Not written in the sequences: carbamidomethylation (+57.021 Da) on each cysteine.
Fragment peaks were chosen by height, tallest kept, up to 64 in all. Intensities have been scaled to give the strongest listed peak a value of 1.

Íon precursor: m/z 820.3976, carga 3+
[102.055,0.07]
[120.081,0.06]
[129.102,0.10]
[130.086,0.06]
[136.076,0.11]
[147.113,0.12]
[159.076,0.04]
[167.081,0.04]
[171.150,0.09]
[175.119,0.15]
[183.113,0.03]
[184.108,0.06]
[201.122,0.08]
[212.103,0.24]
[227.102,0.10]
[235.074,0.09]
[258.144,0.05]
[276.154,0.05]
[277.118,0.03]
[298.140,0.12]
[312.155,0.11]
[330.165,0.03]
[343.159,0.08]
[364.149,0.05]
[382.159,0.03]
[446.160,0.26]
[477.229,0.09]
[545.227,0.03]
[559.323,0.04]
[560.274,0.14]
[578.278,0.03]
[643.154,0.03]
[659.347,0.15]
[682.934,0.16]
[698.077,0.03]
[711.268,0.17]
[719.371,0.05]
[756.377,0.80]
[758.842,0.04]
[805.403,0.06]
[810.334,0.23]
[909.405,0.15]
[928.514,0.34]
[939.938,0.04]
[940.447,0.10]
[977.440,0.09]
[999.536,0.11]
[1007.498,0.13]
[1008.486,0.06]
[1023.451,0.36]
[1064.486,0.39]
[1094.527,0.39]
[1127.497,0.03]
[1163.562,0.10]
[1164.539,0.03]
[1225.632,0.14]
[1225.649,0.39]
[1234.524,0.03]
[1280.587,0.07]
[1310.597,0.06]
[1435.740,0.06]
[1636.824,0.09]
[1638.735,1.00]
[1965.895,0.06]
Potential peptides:
* NDHGSAEVVNPNPEAPLSQNELK: 0.85
* other: 0.15
Modifications: none
Calculated monoisotopic mass: 2458.1724 Da
Precursor error: -0.6 ppm
Backbone bonds with an ion: 8 of 22
Protein: Amino acid transporter, putative (Tb08.30P3.170, Q57V86)
Position in protein: 17-39
Protein's organism: Trypanosoma brucei
Measured neutral mass: 2458.171 Da
Order not shown by the fragments: N1-E7, P11-N12, P13-E14, P16-L22
Peaks accounted for:
[102.055,0.07] [imm E]
[120.081,0.06] [unassigned]
[129.102,0.10] [y1-H2O]
[130.086,0.06] [y1-NH3]
[136.076,0.11] [unassigned]
[147.113,0.12] [y1]
[159.076,0.04] [unassigned]
[167.081,0.04] [unassigned]
[171.150,0.09] [unassigned]
[175.119,0.15] [unassigned]
[183.113,0.03] [unassigned]
[184.108,0.06] [unassigned]
[201.122,0.08] [unassigned]
[212.103,0.24] [unassigned]
[227.102,0.10] [unassigned]
[235.074,0.09] [unassigned]
[258.144,0.05] [unassigned]
[276.154,0.05] [unassigned]
[277.118,0.03] [unassigned]
[298.140,0.12] [internal-PEA]
[312.155,0.11] [unassigned]
[330.165,0.03] [unassigned]
[343.159,0.08] [unassigned]
[364.149,0.05] [unassigned]
[382.159,0.03] [unassigned]
[446.160,0.26] [unassigned]
[477.229,0.09] [unassigned]
[545.227,0.03] [unassigned]
[559.323,0.04] [unassigned]
[560.274,0.14] [unassigned]
[578.278,0.03] [unassigned]
[643.154,0.03] [unassigned]
[659.347,0.15] [unassigned]
[682.934,0.16] [unassigned]
[698.077,0.03] [unassigned]
[711.268,0.17] [b7]
[719.371,0.05] [unassigned]
[756.377,0.80] [unassigned]
[758.842,0.04] [unassigned]
[805.403,0.06] [unassigned]
[810.334,0.23] [b8]
[909.405,0.15] [b9]
[928.514,0.34] [y8]
[939.938,0.04] [unassigned]
[940.447,0.10] [unassigned]
[977.440,0.09] [unassigned]
[999.536,0.11] [y9]
[1007.498,0.13] [unassigned]
[1008.486,0.06] [unassigned]
[1023.451,0.36] [b10]
[1064.486,0.39] [unassigned]
[1094.527,0.39] [unassigned]
[1127.497,0.03] [unassigned]
[1163.562,0.10] [unassigned]
[1164.539,0.03] [y22-NH3++]
[1225.632,0.14] [unassigned]
[1225.649,0.39] [y11]
[1234.524,0.03] [b12]
[1280.587,0.07] [unassigned]
[1310.597,0.06] [unassigned]
[1435.740,0.06] [unassigned]
[1636.824,0.09] [unassigned]
[1638.735,1.00] [unassigned]
[1965.895,0.06] [unassigned]

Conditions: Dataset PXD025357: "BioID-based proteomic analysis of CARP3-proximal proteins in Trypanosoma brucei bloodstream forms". The sample is from Trypanosoma brucei. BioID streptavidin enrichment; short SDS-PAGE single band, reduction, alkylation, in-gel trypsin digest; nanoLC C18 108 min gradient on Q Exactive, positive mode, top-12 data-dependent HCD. Recorded for this sample: material: cells; time: bloodstream form. Proteolysis: trypsin. Acquisition was done on Q Exactive. The software merged each recognised isotope cluster into one peak at charge 1.